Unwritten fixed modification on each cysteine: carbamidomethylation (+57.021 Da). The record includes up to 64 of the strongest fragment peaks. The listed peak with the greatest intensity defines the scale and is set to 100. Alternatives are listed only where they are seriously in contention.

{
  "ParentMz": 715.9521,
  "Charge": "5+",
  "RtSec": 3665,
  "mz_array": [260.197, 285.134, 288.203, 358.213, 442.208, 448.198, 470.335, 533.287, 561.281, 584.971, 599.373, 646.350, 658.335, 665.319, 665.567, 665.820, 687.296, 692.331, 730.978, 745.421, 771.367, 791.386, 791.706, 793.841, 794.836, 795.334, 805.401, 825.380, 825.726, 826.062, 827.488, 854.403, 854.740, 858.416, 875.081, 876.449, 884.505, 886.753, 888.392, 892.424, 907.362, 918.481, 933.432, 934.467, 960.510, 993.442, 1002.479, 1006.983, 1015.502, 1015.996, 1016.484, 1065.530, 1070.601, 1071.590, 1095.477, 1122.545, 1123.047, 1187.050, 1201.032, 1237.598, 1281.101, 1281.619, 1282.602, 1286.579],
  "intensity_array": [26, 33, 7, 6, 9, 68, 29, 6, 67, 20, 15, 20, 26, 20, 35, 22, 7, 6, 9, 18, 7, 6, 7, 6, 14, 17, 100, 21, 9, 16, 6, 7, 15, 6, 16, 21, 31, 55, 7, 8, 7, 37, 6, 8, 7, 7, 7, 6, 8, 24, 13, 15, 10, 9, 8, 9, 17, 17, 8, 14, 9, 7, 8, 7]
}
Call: FHYLPFLPSTEDVYDCRVEHWGLDEPLLK (prob. 99%)
Modified residues: only the fixed ones; Elemental formula: C167H239N39O47S; Calculated mass: 3574.7231 Da; Precursor error: +0.3 ppm; Intensity explained: 61%; Backbone bonds with an ion: 18 of 28; Source protein: HLA class II histocompatibility antigen, DR alpha chain (HLA-DRA, P01903); Position in protein: 173-201; Protein's organism: Homo sapiens; Order not fixed by the main ion series: F1-H2, D12-V13, Y14-D15, C16-H20, L23-D24, P26-L27, L28-K29
Peak annotations:
805.40	b6
448.20	b3
561.28	b4
886.75	y22(3+)
918.48	b7
285.13	b2
884.51	y8
470.34	y4
260.20	y2
658.34	b5
876.45	y14(2+)
825.38	y20(3+)
1187.05	y19(2+)
1123.05	y18(2+) M+1
599.37	y5
854.74	y21(3+) M+1
1237.60	y20(2+)
1070.60	y9
1122.55	y18(2+)
1281.10	y21(2+)
1015.50	y16(2+)
854.40	y21(3+)
791.71	y19(3+)
358.21	internal-LPF
1006.98	y16-NH3(2+)
827.49	y7
533.29	a4

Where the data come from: Sample origin: Homo sapiens. The peptides result from digestion with trypsin. The spectra were recorded with HCD fragmentation.